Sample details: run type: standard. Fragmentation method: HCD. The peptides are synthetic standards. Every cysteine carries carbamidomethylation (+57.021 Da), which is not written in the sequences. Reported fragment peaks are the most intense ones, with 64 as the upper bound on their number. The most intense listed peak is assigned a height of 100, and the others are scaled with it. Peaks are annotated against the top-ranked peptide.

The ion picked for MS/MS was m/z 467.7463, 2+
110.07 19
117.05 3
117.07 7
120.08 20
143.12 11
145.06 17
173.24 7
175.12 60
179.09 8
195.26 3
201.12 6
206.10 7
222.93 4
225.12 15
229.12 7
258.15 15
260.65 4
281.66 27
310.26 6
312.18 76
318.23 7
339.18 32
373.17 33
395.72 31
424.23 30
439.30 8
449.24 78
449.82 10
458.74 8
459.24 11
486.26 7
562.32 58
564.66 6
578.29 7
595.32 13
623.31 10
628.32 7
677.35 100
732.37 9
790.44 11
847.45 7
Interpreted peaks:
175.12 → y_1
312.18 → y_2
449.24 → y_3
562.32 → y_4
281.66 → y_4 2+
677.35 → y_5
339.18 → y_5 2+
790.44 → y_6
395.72 → y_6 2+
847.45 → y_7
424.23 → y_7 2+
145.06 → b_2
258.15 → b_3
373.17 → b_4
486.26 → b_5
623.31 → b_6
117.07 → a_2
595.32 → a_6
458.74 → parent-H2O 2+
459.24 → parent-NH3 2+
201.12 → internal-LD-CO
229.12 → internal-LD
110.07 → immonium H
Match: SGLDLHHR (very high, 99%)
Modified residues: none
Formula: C39H63N15O12
Theoretical neutral mass: 933.4781 Da
Intensity explained: 82%